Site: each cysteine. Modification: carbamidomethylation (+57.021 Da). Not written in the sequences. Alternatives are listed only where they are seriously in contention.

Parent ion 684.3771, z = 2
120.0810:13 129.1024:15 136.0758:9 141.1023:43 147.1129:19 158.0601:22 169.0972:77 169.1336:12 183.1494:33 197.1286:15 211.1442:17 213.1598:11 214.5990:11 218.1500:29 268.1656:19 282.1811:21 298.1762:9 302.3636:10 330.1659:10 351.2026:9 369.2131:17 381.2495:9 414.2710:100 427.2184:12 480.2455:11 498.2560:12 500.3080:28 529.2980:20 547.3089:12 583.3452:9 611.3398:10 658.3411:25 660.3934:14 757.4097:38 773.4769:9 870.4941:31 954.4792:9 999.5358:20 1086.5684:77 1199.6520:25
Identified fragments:
mz,ion
129.1024,y(1)-H2O
141.1023,a(2)
147.1129,y(1)
169.0972,b(2)
169.1336,internal PV-CO
183.1494,internal PI-CO
197.1286,internal PV
211.1442,internal PI
213.1598,internal LV
218.1500,y(2)
268.1656,internal PVA
282.1811,b(3)
298.1762,internal PIS
330.1659,internal ISE
351.2026,b(4)-H2O
369.2131,b(4)
414.2710,y(4)
427.2184,internal PISE
480.2455,b(5)-H2O
498.2560,b(5)
529.2980,y(5)
583.3452,a(6)
611.3398,b(6)
658.3411,y(6)
757.4097,y(7)
870.4941,y(8)
954.4792,b(9)
999.5358,y(9)
1086.5684,y(10)
1199.6520,y(11)
Shortlist: {"APISELVEDPVAK": "almost certain, 99%"}
Modifications: none | Intensity explained: 85% | Cleavages seen: 10 of 12 | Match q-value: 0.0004 | Source protein: Bifunctional protein PutA (putA, A0AAN5Q153) | Residues: 494-506 | Observed mass: 1366.740 Da

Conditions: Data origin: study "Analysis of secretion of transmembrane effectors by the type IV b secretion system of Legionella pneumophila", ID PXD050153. Species sampled: Legionella pneumophila. For digestion, trypsin was used. Instrument: Q Exactive; fragmentation: HCD.